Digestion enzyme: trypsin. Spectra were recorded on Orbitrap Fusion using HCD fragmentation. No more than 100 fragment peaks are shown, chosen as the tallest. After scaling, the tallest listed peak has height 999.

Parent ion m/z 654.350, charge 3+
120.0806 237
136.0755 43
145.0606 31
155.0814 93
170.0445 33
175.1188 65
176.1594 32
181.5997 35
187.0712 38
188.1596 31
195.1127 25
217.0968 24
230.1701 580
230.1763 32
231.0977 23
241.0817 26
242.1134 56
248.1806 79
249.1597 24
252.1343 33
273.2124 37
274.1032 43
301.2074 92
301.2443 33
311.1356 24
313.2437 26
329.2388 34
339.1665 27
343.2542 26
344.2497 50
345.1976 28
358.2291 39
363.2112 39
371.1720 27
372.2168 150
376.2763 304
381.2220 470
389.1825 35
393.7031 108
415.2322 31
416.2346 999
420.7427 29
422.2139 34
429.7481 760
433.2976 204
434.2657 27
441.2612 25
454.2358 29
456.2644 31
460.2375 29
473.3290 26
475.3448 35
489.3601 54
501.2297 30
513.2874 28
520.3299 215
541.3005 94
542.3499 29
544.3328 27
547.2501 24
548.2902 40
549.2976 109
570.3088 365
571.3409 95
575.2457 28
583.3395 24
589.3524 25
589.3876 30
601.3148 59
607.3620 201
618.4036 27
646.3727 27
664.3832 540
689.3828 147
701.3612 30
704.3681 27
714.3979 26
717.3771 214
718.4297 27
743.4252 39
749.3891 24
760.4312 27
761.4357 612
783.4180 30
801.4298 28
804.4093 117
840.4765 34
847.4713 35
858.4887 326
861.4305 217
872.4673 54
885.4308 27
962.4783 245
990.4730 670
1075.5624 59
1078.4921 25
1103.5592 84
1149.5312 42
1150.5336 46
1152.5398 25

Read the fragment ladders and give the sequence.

Converting the precursor at m/z 654.350 (3+) to neutral mass gives 1960.028 Da.

From the C-terminus, the y series, with water plus one proton (19.018) as its origin:
y1 376.2763: +357.2585 = K(+229.16)
y2 433.2976: +57.0213 = G
y3 520.3299: +87.0323 = S
y4 607.3620: +87.0321 = S
y5 664.3832: +57.0212 = G
y6 761.4357: +97.0525 = P
y7 858.4887: +97.0530 = P
MH+ minus the last y ion: 1102.55 = a stretch of undetermined residues

b series, read from the N-terminus, beginning at a proton (1.007):
b1 301.2074: +300.2001 = A with the terminal +229.16
b2 416.2346: +115.0272 = D
b3 513.2874: +97.0528 = P
b4 570.3088: +57.0214 = G
b5 717.3771: +147.0683 = F
b6 804.4093: +87.0322 = S
b7 861.4305: +57.0212 = G
b8 990.4730: +129.0425 = E
b9 1103.5592: +113.0862 = L/I

The peptide matched here is (tmt)-ADPGFSGELPPGSSGK(tmt); its mass is calculated as 1960.031 Da. Note that the steps do not separate L from I.

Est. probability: 0.99
Fragment matches:
b2 416.2346
y7++ 429.7481
b8 990.4730
y6 761.4357
tag ion 230.1701
y5 664.3832
y6++ 381.2220
b4 570.3088
y7 858.4887
y1 376.2763
a8 962.4783
imm F 120.0806
b7 861.4305
y3 520.3299
b5 717.3771
y2 433.2976
y4 607.3620
y6-H2O++ 372.2168
a5 689.3828
b6 804.4093
internal PG 155.0814
b1 301.2074
b9 1103.5592
a9 1075.5624
internal PGS 242.1134
internal SGE 274.1032
y6-H2O 743.4252
internal GE 187.0712
a1 273.2124
internal PGFS 389.1825
y7-H2O 840.4765
internal PPG 252.1343
internal SG 145.0606
y7-H2O++ 420.7427
internal PGFSGE 575.2457
b3 513.2874
internal PPGS 339.1665
y5-H2O 646.3727
internal PP 195.1127
y4-H2O 589.3524